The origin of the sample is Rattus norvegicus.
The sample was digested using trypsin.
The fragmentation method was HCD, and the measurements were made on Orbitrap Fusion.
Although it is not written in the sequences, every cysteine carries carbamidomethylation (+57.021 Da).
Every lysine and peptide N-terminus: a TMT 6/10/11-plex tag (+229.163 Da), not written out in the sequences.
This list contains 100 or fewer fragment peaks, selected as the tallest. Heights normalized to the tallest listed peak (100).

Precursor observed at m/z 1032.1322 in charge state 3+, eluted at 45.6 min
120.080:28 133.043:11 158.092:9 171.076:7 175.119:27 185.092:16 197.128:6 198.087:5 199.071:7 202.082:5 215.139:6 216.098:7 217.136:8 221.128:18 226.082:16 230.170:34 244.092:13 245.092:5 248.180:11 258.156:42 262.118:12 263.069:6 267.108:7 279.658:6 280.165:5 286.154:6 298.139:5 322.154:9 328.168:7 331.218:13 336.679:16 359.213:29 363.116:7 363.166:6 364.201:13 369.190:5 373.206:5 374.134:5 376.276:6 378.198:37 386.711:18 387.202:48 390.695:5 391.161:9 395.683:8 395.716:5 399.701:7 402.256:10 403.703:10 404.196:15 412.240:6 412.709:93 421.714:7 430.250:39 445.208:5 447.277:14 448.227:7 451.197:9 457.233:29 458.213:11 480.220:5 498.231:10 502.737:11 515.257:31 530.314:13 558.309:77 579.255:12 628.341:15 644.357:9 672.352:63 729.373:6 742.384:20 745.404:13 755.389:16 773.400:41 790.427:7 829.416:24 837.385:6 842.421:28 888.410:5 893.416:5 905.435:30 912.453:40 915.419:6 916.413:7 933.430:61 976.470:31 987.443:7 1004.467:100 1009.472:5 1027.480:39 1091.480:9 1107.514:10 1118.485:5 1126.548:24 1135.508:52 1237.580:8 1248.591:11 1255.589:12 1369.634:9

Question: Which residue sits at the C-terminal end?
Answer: R, arginine.

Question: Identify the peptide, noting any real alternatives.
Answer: EAQNTCAMLTTFNEVDM[+15.9949]SNIQEM[+15.9949]R
ID confidence: 0.99

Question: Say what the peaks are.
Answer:
1004.467: b(7)
558.309: b(3)
672.352: b(4)
933.430: b(6)
1135.508: b(8)
258.156: y(2)-64
773.400: b(5)
430.250: b(2)
230.170: intact tag
515.257: y(4)-64
976.470: a(7)
905.435: a(6)
359.213: b(1)
120.080: imm. F
175.119: y(1)
829.416: y(7)-64
742.384: y(6)-64
755.389: b(5)-18
628.341: y(5)-64
745.404: a(5)
530.314: a(3)
331.218: a(1)
579.255: y(4)
1248.591: b(9)
133.043: imm. C(cam)
402.256: a(2)
1107.514: a(8)
391.161: FNE internal
322.154: y(2)
644.357: a(4)
158.092: y(1)-17
451.197: y(3)
1091.480: y(9)-64
987.443: b(7)-17
363.116: CAM internal
915.419: b(6)-18
412.240: b(2)-18
363.166: TFN internal
1118.485: b(8)-17
893.416: y(7)

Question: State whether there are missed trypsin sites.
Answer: Missed cleavages: none.

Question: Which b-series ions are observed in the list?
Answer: b1, b2, b3, b4, b5, b6, b7, b8 and b9.

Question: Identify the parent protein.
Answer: Dihydrolipoyllysine-residue succinyltransferase component of 2-oxoglutarate dehydrogenase complex, mitochondrial (Dlst, Q01205), residues 241 to 264.